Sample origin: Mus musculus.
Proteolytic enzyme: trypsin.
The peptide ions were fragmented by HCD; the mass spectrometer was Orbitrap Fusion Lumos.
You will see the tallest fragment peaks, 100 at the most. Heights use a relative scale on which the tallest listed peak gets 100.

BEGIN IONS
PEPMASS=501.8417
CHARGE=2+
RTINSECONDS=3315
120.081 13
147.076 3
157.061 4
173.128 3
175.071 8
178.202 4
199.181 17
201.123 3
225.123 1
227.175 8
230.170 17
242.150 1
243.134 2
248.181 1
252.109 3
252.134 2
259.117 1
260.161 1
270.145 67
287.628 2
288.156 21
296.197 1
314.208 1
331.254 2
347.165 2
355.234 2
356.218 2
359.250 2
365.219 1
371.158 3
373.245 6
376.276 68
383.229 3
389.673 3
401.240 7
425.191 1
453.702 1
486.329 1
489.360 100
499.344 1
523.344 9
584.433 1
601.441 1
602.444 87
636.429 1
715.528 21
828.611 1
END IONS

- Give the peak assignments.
  147.076 a2
157.061 b2-H2O
173.128 internal SL-CO
175.071 b2
199.181 internal LI-CO
201.123 internal SL
227.175 internal LI
230.170 intact tag
260.161 a3
270.145 b3-H2O
288.156 b3
296.197 internal SLI-H2O
314.208 internal SLI
359.250 y1-NH3
373.245 a4
376.276 y1
383.229 b4-H2O
401.240 b4
489.360 y2
584.433 y3-H2O
602.444 y3
715.528 y4
828.611 y5

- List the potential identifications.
  #1 SSLIILK[TMT6plex]	almost certain

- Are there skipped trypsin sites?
  No missed sites.

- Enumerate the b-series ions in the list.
  b2, b3 and b4.

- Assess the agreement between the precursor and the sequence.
  Referenced to the computed m/z of 501.8417, the error is +0.1 ppm.